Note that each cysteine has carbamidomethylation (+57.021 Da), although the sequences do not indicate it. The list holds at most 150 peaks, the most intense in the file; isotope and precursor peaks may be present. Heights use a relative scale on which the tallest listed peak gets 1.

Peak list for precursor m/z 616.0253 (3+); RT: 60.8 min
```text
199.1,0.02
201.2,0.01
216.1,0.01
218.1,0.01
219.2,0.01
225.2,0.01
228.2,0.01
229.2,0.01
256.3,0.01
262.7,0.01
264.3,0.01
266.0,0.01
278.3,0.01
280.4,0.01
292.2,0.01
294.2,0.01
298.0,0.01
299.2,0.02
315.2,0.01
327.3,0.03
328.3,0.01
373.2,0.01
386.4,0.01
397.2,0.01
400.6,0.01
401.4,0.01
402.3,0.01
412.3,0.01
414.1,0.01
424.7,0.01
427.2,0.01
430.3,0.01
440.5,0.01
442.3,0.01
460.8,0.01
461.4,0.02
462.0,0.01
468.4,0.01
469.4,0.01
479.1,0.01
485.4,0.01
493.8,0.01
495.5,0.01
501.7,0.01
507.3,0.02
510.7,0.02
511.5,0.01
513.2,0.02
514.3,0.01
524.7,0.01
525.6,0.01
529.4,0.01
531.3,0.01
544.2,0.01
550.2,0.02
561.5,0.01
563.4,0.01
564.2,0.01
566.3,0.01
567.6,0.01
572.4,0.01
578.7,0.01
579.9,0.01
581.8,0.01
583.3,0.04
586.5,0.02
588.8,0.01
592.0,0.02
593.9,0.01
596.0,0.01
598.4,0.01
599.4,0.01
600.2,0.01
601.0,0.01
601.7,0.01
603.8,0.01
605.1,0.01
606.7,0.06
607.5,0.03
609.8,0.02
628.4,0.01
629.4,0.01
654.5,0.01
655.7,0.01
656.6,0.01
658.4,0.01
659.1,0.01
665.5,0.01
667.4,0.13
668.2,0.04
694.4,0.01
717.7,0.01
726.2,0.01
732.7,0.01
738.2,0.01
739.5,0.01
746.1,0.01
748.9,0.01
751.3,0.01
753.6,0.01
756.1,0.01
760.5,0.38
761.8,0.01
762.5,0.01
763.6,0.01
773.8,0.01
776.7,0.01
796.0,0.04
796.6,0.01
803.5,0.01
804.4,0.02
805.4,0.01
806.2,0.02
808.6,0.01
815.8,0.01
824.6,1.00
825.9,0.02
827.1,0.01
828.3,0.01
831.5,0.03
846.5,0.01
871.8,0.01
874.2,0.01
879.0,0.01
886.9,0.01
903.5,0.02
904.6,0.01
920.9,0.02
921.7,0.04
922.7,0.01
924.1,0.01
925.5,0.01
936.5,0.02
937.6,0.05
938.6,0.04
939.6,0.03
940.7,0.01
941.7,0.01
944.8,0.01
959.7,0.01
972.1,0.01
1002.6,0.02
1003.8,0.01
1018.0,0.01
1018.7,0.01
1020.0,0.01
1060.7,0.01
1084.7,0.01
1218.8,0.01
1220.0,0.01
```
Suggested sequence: VVGAWDPTVPVAEIK(+6.02)PR(+6.02) (confidence 99%)
Mods: a heavy SILAC label on K15 and a heavy SILAC label on R17
Monoisotopic mass: 1845.0551 Da
Precursor error: -0.6 ppm
Bonds covered: 7 of 16
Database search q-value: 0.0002
Protein's organism: Mus musculus
Precursor neutral mass: 1845.054 Da
Matched peaks: 824.6 y7, 760.5 y13++, 667.4 y12++, 921.7 y8, 583.3 y16+++, 796.0 y14++, 327.3 b4, 461.4 y8++, 1002.6 y9-H2O, 199.1 b2, 922.7 y8 M+1, 1003.8 y9-H2O M+1

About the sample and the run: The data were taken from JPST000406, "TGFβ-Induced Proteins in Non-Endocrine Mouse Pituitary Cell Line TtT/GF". The specimen is from Mus musculus. The sample: strain: TtT/GF; material: cultured cells; silac mix: vehicle (light) and SB431542 TGFβ receptor I inhibitor (heavy); fraction: fraction 21. For digestion, trypsin was used. These spectra were measured on LTQ Orbitrap. The fragment scans are low resolution (about ±0.5 m/z).